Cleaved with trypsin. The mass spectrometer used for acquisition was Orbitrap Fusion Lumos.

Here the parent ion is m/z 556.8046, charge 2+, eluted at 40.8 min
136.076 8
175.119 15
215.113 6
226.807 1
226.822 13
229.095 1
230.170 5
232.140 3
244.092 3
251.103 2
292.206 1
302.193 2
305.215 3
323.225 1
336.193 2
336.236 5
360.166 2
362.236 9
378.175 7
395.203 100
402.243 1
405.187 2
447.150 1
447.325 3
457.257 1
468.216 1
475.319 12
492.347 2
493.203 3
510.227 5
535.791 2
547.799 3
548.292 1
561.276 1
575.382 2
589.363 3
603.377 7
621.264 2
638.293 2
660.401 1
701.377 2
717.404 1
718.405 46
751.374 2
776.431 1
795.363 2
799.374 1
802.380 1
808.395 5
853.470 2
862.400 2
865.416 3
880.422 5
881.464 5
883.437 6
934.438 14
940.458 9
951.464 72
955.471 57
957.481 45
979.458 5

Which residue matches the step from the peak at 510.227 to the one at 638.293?
The gap amounts to 128.066; the matching residue is glutamine (Q) at residue mass 128.059.

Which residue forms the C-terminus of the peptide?
R (arginine).

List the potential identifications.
{"[TMTpro]-GLQDYGR": "confident, 99%"}

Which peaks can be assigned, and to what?
- 136.08: Y immonium
- 175.12: y1
- 215.11: y2-NH3
- 232.14: y2
- 244.09: int QD
- 305.22: intact tag
- 362.24: b1
- 378.18: y3-NH3
- 395.20: y3
- 447.33: a2
- 475.32: b2
- 493.20: y4-NH3
- 510.23: y4
- 547.80: precursor-H2O++
- 548.29: precursor-NH3++
- 575.38: a3
- 603.38: b3
- 621.26: y5-NH3
- 638.29: y5
- 701.38: b4-NH3
- 718.41: b4
- 751.37: y6
- 853.47: a5
- 881.46: b5

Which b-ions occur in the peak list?
b1, b2, b3, b4 and b5.

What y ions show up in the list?
y1, y2, y3, y4, y5 and y6.